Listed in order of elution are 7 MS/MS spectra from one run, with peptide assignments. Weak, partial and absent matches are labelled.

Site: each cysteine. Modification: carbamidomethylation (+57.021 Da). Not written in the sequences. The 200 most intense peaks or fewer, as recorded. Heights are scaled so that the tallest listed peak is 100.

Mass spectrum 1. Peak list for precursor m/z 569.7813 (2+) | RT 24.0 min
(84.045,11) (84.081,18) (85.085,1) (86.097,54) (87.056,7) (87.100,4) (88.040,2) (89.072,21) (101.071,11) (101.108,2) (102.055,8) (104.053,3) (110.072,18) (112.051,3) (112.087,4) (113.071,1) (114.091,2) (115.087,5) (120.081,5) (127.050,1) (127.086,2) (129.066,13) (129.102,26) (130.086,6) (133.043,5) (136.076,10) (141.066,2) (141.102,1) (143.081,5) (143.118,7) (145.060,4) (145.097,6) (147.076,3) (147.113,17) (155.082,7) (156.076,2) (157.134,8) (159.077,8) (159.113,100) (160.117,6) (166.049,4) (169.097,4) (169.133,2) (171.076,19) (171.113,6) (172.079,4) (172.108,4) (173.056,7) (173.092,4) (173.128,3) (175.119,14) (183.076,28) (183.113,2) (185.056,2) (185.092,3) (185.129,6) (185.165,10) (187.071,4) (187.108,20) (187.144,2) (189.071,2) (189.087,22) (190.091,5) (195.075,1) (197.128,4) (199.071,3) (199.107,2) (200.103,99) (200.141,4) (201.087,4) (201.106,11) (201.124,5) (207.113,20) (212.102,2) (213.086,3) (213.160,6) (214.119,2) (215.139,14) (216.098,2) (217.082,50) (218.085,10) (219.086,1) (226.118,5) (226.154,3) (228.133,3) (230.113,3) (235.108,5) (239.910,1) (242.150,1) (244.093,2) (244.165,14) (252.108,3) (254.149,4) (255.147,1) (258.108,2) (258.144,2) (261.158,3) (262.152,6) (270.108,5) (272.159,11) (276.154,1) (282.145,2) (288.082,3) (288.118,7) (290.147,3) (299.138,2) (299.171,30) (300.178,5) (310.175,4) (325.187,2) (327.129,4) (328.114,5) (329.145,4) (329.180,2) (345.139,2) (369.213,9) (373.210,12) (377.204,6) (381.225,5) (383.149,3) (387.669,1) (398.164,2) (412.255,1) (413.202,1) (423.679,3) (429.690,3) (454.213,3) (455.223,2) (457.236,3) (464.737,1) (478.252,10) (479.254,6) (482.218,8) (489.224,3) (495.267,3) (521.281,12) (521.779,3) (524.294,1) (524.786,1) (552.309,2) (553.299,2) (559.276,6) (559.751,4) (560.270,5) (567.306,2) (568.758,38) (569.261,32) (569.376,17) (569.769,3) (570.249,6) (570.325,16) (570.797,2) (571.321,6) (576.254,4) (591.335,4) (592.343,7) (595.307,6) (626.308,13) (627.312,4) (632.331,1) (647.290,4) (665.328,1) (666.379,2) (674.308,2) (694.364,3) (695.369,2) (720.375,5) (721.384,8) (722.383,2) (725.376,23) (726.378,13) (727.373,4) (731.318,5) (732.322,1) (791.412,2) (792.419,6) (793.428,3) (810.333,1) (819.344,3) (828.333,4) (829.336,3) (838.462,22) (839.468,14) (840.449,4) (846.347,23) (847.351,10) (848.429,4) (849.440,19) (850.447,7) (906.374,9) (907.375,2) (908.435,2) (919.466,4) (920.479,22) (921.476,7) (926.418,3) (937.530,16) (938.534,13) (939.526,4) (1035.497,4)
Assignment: TDAGAEITTEK isolated at M+3, probability 0.95
PTMs: none | Intensity explained: 23% | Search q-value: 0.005 | Species: Giardia intestinalis | Precursor neutral mass: 1137.548 Da (M+3 peak) | Residues the ladder does not order: T1-D2
Ion assignments: 84.045: Imm-E-H2O, 84.081: Imm-K-NH3, 85.085: Imm-K-NH3 13C, 86.097: Imm-L/I, 87.100: Imm-L/I 13C, 88.040: Imm-D, 101.108: Imm-K, 102.055: Imm-E, 129.102: y1-H2O+, 130.086: y1-NH3+, 147.113: y1+, 189.087: a2+, 190.091: a2+ 13C, 199.071: b2-H2O+, 217.082: b2+, 218.085: b2+ 13C, 258.144: y2-H2O+, 270.108: b3-H2O+, 276.154: y2+, 288.118: b3+, 327.129: b4-H2O+, 345.139: b4+, 377.204: y3+, 398.164: b5-H2O+, 478.252: y4+, 479.254: y4+ 13C, 559.276: parent-H2O++, 591.335: y5+, 592.343: y5+ 13C, 720.375: y6+, 721.384: y6+ 13C, 722.383: y6+ 13C2, 791.412: y7+, 792.419: y7+ 13C, 793.428: y7+ 13C2, 848.429: y8+, 849.440: y8+ 13C, 850.447: y8+ 13C2, 919.466: y9+

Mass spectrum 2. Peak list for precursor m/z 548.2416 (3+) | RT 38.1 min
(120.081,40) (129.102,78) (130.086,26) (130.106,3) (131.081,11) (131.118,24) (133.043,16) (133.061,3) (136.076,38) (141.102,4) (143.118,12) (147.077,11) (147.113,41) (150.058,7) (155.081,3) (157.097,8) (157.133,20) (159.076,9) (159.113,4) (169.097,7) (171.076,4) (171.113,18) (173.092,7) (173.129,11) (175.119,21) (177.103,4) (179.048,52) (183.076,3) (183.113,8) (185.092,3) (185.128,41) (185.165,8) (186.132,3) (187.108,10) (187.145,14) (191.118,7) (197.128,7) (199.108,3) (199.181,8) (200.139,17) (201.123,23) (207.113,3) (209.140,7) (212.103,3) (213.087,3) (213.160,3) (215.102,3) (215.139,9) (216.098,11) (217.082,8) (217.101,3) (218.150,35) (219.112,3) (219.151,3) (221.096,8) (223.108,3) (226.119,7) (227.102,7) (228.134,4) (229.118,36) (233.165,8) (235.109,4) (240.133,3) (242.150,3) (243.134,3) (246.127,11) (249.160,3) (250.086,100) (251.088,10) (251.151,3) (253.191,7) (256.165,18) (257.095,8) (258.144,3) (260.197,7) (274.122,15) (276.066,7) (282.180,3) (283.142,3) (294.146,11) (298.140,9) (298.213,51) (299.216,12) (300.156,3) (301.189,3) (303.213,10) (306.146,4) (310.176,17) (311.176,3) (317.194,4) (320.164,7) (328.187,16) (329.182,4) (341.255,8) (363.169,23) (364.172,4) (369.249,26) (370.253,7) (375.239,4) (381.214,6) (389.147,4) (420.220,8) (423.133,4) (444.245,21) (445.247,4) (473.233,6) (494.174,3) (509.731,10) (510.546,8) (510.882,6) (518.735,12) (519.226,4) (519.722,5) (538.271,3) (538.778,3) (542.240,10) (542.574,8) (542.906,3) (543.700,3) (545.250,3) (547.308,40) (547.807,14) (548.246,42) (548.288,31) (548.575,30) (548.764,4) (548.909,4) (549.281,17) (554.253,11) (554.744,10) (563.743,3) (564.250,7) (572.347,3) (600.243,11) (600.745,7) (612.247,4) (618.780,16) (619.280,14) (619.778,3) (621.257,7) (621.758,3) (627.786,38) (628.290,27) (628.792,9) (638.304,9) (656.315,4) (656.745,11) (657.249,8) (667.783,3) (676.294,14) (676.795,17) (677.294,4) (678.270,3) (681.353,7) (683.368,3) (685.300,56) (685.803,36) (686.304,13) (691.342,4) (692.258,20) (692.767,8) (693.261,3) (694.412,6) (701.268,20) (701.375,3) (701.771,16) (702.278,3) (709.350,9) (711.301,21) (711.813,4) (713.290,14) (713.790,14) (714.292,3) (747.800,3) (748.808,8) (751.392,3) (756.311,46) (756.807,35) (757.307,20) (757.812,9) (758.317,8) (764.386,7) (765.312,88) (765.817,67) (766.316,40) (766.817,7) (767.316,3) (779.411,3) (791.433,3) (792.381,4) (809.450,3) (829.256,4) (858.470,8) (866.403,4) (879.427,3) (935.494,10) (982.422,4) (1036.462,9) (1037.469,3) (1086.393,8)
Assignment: ICDFAPAEEKPEAK, carrying a calcium ion in place of two protons (+37.947 Da) at an undetermined site, probability 0.90
Species: Giardia intestinalis | Precursor neutral mass: 1641.703 Da
Ion assignments: 120.081: Imm-F, 129.102: y1-H2O+, 130.086: y1-NH3+, 130.106: y1-H2O+ 13C, 133.043: Imm-C(cam), 147.113: y1+, 200.139: y2-H2O+, 201.123: y2-NH3+, 218.150: y2+, 219.151: y2+ 13C, 240.133: int. APA, 246.127: a2+, 274.122: b2+, 298.140: int. PEA, 329.182: y3-H2O+, 389.147: b3+, 423.133: int. CDF, 444.245: y4+, 445.247: y4+ 13C, 509.731: y9-H2O++, 510.546: y13+++, 510.882: y13+++ 13C, 518.735: y9++, 542.240: parent-H2O+++, 542.574: parent-H2O+++ 13C, 542.906: parent-H2O+++ 13C2, 545.250: y10-H2O++, 554.253: y10++, 600.243: b10++, 600.745: b10++ 13C, 618.780: y11-H2O++, 619.280: y11-H2O++ 13C, 619.778: y11-H2O++ 13C2, 627.786: y11++, 628.290: y11++ 13C, 628.792: y11++ 13C2, 676.294: y12-H2O++, 676.795: y12-H2O++ 13C, 677.294: y12-H2O++ 13C2, 683.368: y6-H2O+, 685.300: y12++, 685.803: y12++ 13C, 686.304: y12++ 13C2, 713.290: b12++, 713.790: b12++ 13C, 714.292: b12++ 13C2, 748.808: b13++, 756.311: y13-H2O++, 756.807: y13-H2O++ 13C, 757.307: y13-H2O++ 13C2, 757.812: y13-H2O++ 13C3, 765.312: y13++, 765.817: y13++ 13C, 766.316: y13++ 13C2, 766.817: y13++ 13C3, 1036.462: y9+, 1037.469: y9+ 13C

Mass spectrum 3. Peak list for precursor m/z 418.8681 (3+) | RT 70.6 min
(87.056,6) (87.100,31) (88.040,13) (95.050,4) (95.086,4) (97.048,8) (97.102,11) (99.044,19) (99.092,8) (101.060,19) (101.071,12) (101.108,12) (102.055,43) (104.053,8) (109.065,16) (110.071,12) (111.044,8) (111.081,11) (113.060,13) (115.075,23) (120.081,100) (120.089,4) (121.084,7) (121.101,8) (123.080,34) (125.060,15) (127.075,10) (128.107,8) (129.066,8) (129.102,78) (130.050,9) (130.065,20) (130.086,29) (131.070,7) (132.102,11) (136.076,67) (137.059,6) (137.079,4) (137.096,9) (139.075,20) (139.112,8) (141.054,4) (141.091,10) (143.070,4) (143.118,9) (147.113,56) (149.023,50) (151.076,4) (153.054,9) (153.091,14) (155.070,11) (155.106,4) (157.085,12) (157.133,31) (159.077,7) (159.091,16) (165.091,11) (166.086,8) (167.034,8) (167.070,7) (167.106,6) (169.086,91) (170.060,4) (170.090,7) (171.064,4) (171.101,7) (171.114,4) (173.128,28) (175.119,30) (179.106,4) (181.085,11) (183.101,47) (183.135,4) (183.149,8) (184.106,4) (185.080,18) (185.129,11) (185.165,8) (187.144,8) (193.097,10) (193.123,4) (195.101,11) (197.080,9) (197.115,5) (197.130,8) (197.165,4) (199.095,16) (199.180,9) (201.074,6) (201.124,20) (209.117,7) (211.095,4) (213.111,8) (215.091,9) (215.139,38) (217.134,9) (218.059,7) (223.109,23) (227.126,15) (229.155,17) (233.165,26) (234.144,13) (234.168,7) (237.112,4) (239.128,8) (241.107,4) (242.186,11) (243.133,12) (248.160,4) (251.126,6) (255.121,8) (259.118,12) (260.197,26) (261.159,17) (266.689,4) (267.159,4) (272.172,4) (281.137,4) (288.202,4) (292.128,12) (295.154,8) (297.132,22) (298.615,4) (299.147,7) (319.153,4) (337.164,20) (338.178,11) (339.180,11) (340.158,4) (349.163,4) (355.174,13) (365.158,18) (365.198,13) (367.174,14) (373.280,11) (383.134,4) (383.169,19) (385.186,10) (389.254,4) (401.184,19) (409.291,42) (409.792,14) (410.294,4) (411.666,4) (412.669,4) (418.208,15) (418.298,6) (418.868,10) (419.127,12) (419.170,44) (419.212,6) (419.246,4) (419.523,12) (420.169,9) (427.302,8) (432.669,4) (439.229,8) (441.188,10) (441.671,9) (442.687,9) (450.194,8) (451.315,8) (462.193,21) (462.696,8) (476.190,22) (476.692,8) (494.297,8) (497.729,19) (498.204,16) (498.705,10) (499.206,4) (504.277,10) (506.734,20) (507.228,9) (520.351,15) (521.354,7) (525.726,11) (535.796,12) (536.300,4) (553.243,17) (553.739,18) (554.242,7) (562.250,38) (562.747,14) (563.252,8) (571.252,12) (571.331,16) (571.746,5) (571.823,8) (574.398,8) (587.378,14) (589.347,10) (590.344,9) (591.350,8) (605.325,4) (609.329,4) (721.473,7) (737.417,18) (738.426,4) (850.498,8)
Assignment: LEISDLDGNLK with a calcium ion in place of two protons (+37.947 Da); the site is not settled, probability 0.30
Precursor neutral mass: 1253.582 Da
Ion assignments: 87.056: Imm-N, 88.040: Imm-D, 101.108: Imm-K, 102.055: Imm-E, 129.102: y1-H2O+, 130.086: y1-NH3+, 147.113: y1+, 215.139: a2+, 242.186: y2-H2O+, 243.133: b2+, 260.197: y2+, 418.868: parent+++, 441.188: y8-H2O++, 450.194: y8++, 497.729: y9-H2O++, 506.734: y9++, 562.250: y10-H2O++, 571.252: y10++

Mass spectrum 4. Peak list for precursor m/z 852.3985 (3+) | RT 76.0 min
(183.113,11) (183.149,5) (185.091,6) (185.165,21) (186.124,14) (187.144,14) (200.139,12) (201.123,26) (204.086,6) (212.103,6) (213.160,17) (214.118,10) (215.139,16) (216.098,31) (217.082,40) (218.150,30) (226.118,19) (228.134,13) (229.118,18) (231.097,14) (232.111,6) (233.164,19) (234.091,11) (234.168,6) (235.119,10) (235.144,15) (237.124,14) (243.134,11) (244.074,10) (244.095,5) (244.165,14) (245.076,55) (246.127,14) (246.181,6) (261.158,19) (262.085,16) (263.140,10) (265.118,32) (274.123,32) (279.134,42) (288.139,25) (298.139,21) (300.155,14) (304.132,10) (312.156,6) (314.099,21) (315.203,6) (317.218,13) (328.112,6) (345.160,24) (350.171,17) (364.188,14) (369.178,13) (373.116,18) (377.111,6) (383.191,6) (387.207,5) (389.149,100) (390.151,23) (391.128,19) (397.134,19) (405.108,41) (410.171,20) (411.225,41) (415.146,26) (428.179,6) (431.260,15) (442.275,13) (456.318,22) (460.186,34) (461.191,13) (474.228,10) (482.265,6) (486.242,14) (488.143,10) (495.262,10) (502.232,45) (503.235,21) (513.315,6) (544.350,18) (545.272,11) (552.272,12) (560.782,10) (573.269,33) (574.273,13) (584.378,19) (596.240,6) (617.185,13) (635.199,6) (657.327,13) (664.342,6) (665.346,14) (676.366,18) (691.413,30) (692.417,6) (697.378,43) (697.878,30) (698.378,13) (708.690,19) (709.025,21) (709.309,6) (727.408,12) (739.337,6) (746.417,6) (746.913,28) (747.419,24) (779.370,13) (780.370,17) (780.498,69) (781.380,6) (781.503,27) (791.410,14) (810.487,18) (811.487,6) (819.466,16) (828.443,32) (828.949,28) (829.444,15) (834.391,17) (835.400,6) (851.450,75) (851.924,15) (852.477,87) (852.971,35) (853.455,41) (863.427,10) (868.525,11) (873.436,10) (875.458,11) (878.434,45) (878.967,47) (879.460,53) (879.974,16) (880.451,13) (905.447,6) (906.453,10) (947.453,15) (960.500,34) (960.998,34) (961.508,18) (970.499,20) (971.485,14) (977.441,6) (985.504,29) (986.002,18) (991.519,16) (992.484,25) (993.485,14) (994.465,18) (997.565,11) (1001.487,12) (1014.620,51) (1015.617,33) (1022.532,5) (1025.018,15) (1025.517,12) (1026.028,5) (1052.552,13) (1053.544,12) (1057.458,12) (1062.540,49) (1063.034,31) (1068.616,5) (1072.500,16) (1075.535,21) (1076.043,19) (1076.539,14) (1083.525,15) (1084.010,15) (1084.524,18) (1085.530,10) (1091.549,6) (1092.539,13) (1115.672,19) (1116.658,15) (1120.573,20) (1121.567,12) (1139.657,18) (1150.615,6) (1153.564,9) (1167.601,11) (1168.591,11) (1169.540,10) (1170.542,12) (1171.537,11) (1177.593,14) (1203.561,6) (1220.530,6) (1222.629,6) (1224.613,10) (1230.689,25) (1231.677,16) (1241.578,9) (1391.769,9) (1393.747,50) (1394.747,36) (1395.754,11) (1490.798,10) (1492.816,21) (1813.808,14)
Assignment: DECTEYTYVYDTPHPVGPLVAK isolated at M+1, probability 0.99
PTMs: only the fixed ones | Intensity explained: 28% | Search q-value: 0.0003 | Species: Giardia intestinalis | Precursor neutral mass: 2554.174 Da (M+1 peak) | Residues the ladder does not order: D1-E2, D11-H14, P15-V16, G17-L19, A21-K22
Ion assignments: 200.139: y2-H2O+, 201.123: y2-NH3+, 217.082: a2+, 218.150: y2+, 245.076: b2+, 317.218: y3+, 364.188: int. TYV, 373.116: int. ECT-H2O, 377.111: a3+, 391.128: int. ECT, 405.108: b3+, 410.171: int. YTY-H2O, 428.179: int. YTY, 488.143: b4-H2O+, 584.378: y6+, 617.185: b5-H2O+, 635.199: b5+, 697.378: y13++, 697.878: y13++ 13C, 698.378: y13++ 13C2, 746.913: y14++, 747.419: y14++ 13C, 780.498: y8+, 781.503: y8+ 13C, 828.443: y15++, 828.949: y15++ 13C, 829.444: y15++ 13C2, 878.967: y16++, 960.500: y17++, 960.998: y17++ 13C, 961.508: y17++ 13C2, 1025.018: y18++, 1025.517: y18++ 13C, 1026.028: y18++ 13C2, 1075.535: y19++, 1076.043: y19++ 13C, 1076.539: y19++ 13C2, 1230.689: y12+, 1393.747: y13+, 1394.747: y13+ 13C, 1395.754: y13+ 13C2, 1492.816: y14+

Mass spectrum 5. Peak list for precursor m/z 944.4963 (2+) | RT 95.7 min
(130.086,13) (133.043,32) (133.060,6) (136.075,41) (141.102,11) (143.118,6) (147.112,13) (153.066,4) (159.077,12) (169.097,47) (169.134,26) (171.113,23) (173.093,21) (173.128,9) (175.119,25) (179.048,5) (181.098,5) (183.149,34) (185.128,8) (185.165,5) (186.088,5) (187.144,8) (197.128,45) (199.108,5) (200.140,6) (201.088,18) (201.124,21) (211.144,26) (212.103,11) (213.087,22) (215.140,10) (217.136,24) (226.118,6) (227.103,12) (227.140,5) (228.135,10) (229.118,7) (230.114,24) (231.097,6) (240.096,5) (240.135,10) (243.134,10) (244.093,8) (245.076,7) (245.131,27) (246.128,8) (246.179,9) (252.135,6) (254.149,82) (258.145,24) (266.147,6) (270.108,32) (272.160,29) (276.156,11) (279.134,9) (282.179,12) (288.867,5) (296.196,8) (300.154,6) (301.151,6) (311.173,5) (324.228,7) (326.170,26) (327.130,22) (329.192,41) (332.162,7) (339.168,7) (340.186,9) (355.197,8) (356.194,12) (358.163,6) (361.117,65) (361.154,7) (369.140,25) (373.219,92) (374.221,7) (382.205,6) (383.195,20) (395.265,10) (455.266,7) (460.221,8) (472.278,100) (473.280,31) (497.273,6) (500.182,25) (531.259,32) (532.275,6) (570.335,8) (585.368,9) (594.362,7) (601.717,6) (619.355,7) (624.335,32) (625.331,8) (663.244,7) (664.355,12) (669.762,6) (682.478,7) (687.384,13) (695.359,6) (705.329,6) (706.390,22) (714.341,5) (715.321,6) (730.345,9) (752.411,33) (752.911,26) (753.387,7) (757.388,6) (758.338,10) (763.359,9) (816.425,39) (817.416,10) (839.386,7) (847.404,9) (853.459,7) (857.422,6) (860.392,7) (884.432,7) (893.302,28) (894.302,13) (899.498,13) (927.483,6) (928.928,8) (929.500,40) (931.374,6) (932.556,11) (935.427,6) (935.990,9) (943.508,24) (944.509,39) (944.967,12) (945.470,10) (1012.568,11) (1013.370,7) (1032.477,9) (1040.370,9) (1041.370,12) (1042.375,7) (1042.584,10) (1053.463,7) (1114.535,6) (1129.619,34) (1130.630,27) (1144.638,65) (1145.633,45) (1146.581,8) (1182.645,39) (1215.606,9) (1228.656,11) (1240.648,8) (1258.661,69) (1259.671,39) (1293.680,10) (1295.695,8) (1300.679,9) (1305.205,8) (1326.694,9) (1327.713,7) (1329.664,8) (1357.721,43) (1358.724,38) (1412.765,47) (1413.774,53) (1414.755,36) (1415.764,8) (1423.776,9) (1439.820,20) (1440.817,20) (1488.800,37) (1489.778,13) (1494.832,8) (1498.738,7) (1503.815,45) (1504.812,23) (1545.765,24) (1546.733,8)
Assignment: VATQMVESLIENTVPTR, probability 0.99
PTMs: none | Intensity explained: 24% | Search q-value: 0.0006 | Species: Giardia intestinalis | Precursor neutral mass: 1886.978 Da | Residues the ladder does not order: V1-A2, Q4-M5, N12-V14, P15-T16
Ion assignments: 143.118: a2+, 171.113: b2+, 175.119: y1+, 254.149: b3-H2O+, 272.160: b3+, 301.151: int. ATQ, 356.194: y3-NH3+, 361.154: int. TQM, 373.219: y3+, 374.221: y3+ 13C, 382.205: b4-H2O+, 383.195: b4-NH3+, 455.266: y4-NH3+, 460.221: int. TQMV, 531.259: b5+, 687.384: y6+, 816.425: y7+, 929.500: y8+, 935.990: parent-NH3++, 1042.584: y9+, 1129.619: y10+, 1130.630: y10+ 13C, 1240.648: y11-H2O+, 1258.661: y11+, 1259.671: y11+ 13C, 1357.721: y12+, 1358.724: y12+ 13C, 1498.738: b14-NH3+

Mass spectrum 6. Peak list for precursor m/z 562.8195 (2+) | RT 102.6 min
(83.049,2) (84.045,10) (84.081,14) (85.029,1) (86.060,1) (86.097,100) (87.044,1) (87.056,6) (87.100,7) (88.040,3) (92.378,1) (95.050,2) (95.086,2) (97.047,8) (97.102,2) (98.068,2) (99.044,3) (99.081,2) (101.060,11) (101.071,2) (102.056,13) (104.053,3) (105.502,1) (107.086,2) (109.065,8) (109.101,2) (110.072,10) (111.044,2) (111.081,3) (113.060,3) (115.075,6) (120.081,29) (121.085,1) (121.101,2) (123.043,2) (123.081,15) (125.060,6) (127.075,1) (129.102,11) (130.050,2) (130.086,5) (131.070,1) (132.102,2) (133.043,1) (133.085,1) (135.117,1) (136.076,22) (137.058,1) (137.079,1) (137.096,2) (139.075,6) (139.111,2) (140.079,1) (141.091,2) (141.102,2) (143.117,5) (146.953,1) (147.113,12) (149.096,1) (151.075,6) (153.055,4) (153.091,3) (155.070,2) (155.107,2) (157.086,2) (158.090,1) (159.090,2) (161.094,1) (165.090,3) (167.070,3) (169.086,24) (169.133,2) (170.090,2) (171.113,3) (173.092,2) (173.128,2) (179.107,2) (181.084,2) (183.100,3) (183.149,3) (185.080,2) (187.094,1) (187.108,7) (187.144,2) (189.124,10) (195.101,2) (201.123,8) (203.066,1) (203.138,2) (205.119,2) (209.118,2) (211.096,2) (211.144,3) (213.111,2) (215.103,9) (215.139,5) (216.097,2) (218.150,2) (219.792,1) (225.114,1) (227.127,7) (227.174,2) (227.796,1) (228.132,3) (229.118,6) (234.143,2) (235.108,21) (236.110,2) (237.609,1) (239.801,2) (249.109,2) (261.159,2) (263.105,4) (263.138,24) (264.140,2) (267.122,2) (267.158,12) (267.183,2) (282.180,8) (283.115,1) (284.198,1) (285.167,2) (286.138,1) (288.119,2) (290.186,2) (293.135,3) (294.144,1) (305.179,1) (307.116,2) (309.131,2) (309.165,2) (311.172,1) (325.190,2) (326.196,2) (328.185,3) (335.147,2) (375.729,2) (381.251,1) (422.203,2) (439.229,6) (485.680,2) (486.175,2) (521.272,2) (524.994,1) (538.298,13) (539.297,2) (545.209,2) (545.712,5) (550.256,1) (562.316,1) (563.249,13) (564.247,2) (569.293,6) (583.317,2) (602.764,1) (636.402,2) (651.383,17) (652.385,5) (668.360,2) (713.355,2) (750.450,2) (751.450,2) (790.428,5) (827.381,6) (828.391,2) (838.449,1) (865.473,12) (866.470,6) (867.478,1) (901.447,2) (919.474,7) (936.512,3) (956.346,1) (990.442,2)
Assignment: NPVQVLVDAVA, probability 0.75
Precursor neutral mass: 1123.624 Da
Ion assignments: 84.045: Imm-Q-NH3, 86.097: Imm-L/I, 87.056: a1+, 87.100: Imm-L/I 13C, 88.040: Imm-D, 101.071: Imm-Q, 171.113: y2-H2O+, 189.124: y2+, 286.138: int. VDA, 294.144: b3-NH3+, 311.172: b3+, 328.185: int. LVD, 422.203: b4-NH3+, 439.229: b4+, 521.272: b5-NH3+, 538.298: b5+, 539.297: b5+ 13C, 651.383: b6+, 652.385: b6+ 13C, 750.450: b7+, 865.473: b8+, 866.470: b8+ 13C, 867.478: b8+ 13C2, 936.512: b9+

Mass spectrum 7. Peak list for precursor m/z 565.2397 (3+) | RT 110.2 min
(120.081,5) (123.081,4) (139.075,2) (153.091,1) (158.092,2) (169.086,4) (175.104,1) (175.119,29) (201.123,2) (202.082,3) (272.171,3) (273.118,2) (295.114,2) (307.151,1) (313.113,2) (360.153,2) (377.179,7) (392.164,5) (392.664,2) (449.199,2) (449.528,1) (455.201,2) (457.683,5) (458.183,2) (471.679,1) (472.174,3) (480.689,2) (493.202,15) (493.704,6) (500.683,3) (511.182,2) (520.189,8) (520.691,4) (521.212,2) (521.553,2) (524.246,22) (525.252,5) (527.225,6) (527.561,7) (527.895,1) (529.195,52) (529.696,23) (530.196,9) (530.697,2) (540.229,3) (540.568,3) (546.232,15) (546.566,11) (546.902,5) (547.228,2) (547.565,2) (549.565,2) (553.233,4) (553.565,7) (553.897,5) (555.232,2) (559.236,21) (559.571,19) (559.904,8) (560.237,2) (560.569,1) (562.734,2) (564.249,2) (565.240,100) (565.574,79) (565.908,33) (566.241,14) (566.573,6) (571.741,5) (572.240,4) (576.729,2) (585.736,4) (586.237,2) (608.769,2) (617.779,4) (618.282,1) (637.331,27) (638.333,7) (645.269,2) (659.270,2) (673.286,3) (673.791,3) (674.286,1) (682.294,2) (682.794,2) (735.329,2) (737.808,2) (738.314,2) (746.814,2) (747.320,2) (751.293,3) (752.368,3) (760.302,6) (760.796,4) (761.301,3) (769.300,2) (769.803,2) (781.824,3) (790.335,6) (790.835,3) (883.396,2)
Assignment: GGSEESLLMDLFSDR and a calcium ion in place of two protons (+37.947 Da), position not fixed by the fragments, probability 0.90
Precursor neutral mass: 1692.697 Da
Ion assignments: 120.081: Imm-F, 158.092: y1-NH3+, 175.119: y1+, 201.123: int. SL, 202.082: b3+, 273.118: y2-NH3+, 313.113: b4-H2O+, 360.153: y3-NH3+, 377.179: y3+, 524.246: y4+, 525.252: y4+ 13C, 527.225: y13+++, 527.561: y13+++ 13C, 527.895: y13+++ 13C2, 546.232: y14+++, 546.566: y14+++ 13C, 546.902: y14+++ 13C2, 559.236: parent-H2O+++, 559.571: parent-H2O+++ 13C, 559.904: parent-H2O+++ 13C2, 560.237: parent-H2O+++ 13C3, 565.240: parent+++, 565.574: parent+++ 13C, 565.908: parent+++ 13C2, 566.241: parent+++ 13C3, 637.331: y5+, 638.333: y5+ 13C, 673.286: y11-H2O++, 673.791: y11-H2O++ 13C, 674.286: y11-H2O++ 13C2, 682.294: y11++, 682.794: y11++ 13C, 735.329: y6-NH3+, 737.808: y12-H2O++, 738.314: y12-NH3++, 746.814: y12++, 747.320: y12++ 13C, 752.368: y6+, 781.824: y13-NH3++, 790.335: y13++, 790.835: y13++ 13C, 883.396: y7+

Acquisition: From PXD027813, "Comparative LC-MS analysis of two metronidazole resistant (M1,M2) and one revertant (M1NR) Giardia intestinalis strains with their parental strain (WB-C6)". Taxon: Giardia lamblia ATCC 50803. The sample: material: trophozoite cells; medium: TYI-S-33; strain: WB-C6; genotype: parental, metronidazole sensitive. The peptides come from proteins digested with trypsin. MS instrument: Q Exactive Plus | fragmentation: HCD.